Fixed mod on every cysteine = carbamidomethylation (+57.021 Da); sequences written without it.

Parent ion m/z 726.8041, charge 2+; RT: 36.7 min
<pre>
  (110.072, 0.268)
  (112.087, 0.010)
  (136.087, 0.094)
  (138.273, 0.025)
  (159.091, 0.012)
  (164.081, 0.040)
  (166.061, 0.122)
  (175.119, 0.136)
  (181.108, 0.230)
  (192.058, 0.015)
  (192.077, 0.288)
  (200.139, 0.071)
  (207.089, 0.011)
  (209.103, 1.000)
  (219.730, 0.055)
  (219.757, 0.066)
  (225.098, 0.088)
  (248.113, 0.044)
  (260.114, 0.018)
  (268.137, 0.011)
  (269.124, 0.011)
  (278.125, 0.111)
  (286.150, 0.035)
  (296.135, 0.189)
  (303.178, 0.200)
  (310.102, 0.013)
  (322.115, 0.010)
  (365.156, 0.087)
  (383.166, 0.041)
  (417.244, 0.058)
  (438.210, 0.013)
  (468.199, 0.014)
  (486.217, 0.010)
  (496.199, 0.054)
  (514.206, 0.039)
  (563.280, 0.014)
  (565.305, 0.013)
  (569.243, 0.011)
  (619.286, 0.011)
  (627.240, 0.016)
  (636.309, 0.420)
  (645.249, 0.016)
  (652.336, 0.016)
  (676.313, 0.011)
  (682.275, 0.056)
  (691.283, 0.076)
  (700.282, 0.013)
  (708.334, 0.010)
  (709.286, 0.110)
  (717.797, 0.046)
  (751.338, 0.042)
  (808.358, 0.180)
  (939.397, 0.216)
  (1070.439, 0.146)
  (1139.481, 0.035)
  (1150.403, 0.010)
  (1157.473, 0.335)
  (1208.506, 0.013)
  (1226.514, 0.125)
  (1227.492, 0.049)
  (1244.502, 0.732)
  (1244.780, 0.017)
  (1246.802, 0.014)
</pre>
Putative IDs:
1. AHSSMMGDGFEQR - secure
Mods: none
Calculated monoisotopic mass: 1451.5922 Da
Explained intensity: 77%
Bonds covered: 10 of 12
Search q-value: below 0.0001
From protein: Phosphoglycerate kinase (Pgk, Q01604)
Residues: 170-182
Taxon: Drosophila melanogaster
Residues whose order the peaks leave open: G9-E11
Assigned peaks:
175.119,y1
303.178,y2
636.309,y5
751.338,y6
808.358,y7
939.397,y8
1070.439,y9
1157.473,y10
1244.502,y11
691.283,y12^2
209.103,b2
296.135,b3
383.166,b4
514.206,b5
645.249,b6
286.150,y2-NH3
619.286,y5-NH3
682.275,y12-H2O^2
278.125,b3-H2O
365.156,b4-H2O
496.199,b5-H2O
627.240,b6-H2O
181.108,a2
268.137,a3
717.797,prec-H2O^2
207.089,int HS-H2O
225.098,int HS
110.072,imm. H
112.087,imm. R-NH3

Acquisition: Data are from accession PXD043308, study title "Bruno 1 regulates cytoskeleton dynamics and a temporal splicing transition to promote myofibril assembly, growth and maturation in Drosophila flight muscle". Taxon: Drosophila melanogaster. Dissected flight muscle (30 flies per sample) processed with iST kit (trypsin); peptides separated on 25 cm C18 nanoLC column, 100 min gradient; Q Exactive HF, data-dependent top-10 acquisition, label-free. Experimental condition: material: flight muscle. Proteins were proteolysed with trypsin. Measured on Q Exactive HF (HCD).